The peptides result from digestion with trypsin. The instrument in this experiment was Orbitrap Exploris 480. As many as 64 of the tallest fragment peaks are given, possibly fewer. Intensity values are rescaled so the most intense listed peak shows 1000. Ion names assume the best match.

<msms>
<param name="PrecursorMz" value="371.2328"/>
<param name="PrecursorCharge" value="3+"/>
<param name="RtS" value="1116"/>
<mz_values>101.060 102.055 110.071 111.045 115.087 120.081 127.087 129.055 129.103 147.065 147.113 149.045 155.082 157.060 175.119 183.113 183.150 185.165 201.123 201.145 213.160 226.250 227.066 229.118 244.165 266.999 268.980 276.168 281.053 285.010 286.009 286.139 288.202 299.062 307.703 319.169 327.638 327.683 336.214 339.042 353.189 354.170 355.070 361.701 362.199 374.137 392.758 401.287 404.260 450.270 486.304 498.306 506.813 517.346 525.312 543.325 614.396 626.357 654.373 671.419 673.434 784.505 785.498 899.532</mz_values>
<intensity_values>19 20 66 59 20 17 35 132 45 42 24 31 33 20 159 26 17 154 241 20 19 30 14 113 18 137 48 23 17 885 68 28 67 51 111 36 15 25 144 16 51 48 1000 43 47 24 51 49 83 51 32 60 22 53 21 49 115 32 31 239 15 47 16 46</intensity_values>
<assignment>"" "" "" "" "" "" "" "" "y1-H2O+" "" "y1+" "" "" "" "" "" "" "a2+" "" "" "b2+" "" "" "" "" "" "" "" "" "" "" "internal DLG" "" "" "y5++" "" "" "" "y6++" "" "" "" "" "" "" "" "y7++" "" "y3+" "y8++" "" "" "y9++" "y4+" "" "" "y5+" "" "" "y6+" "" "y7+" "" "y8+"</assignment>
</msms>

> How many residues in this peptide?
The peptide has 10 residues.

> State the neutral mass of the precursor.
Computed: 1110.677 Da. Method: (m/z − 1.00728) × 3.

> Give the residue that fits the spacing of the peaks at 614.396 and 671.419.
The difference is 57.023, which corresponds to glycine (G), residue mass 57.021.

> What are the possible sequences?
VLDLGPITRK
Reliability: firm
Runners-up: none

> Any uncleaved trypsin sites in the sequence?
Yes, 1; the enzyme did not cut after R9.

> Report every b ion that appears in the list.
b2.